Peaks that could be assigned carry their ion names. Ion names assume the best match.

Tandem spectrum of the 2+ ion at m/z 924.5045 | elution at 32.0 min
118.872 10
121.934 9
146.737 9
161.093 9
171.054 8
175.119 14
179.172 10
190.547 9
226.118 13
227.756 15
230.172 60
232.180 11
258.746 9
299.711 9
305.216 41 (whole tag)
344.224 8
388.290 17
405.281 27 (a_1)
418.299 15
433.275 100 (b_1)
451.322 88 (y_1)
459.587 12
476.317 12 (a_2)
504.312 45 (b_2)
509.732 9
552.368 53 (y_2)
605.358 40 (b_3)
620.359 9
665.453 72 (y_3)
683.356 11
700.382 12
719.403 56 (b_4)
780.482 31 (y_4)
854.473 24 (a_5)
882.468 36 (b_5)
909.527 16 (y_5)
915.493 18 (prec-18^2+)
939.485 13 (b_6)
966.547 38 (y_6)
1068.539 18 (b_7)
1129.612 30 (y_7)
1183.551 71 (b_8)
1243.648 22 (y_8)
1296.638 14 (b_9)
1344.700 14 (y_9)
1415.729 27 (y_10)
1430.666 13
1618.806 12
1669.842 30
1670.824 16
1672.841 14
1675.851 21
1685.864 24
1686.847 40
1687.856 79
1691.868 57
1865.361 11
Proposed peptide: (tmtpro)-QATNYGEDLTK(tmtpro)
Reliability: secure, 99%
Mods: a TMTpro tag on the N-terminus and a TMTpro tag on K11 | Formula: C68[13C]14H132N16[15N]4O27 | Monoisotopic mass: 1846.9922 Da | Explained intensity: 60% | Bond coverage: 10 of 10 | Taxon: Homo sapiens | Precursor neutral mass: 1846.994 Da | Specificity: one end was not made by the enzyme | Residues the ladder does not order: none

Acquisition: Species of origin: Homo sapiens. The sample: material: cells. Proteins were proteolysed with trypsin. Fragmentation = HCD.